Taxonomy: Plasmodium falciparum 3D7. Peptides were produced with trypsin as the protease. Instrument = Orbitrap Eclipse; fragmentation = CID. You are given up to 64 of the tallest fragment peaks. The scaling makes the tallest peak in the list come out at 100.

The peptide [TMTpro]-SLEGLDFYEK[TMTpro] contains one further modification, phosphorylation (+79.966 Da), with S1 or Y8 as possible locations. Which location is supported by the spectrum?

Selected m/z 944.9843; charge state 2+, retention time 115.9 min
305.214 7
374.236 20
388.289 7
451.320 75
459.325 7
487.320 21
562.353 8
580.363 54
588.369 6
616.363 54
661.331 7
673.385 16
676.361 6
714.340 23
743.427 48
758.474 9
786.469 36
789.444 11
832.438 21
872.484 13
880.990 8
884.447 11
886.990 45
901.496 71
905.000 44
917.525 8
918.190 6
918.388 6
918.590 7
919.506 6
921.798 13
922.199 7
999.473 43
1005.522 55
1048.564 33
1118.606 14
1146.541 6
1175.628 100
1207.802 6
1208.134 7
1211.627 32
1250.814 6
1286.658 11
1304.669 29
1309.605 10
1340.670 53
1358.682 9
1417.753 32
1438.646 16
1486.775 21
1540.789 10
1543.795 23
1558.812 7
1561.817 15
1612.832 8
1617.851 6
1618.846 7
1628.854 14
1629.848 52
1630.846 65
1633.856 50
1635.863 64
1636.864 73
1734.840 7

The observation of y3+ at 743.427, y5+ at 1005.522 and y7+ at 1175.628 is consistent with S1 and inconsistent with Y8. Assigned site S1: [TMTpro]-S[Phospho]LEGLDFYEK[TMTpro].

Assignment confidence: 99%
Peak identities: 451.32 y1+ +K[TMTpro] | 580.36 y2+ +E | 743.43 y3+ +Y | 1005.52 y5+ +DF | 1118.61 y6+ +L | 1175.63 y7+ +G | 1304.67 y8+ +E | 1417.75 y9+ +L | 714.34 b3+ +[TMTpro]-S[Phospho]LE | 884.45 b5+ +GL | 999.47 b6+ +D | 1146.54 b7+ +F | 1309.61 b8+ +Y | 1438.65 b9+ +E | 562.35 y2-H2O+ | 872.48 y4-H2O+ | 1286.66 y8-H2O+ | 487.32 b2-H3PO4+ | 616.36 b3-H3PO4+ | 673.39 b4-H3PO4+ | 786.47 b5-H3PO4+ | 901.50 b6-H3PO4+ | 1048.56 b7-H3PO4+ | 1211.63 b8-H3PO4+ | 1340.67 b9-H3PO4+ | 305.21 cleaved tag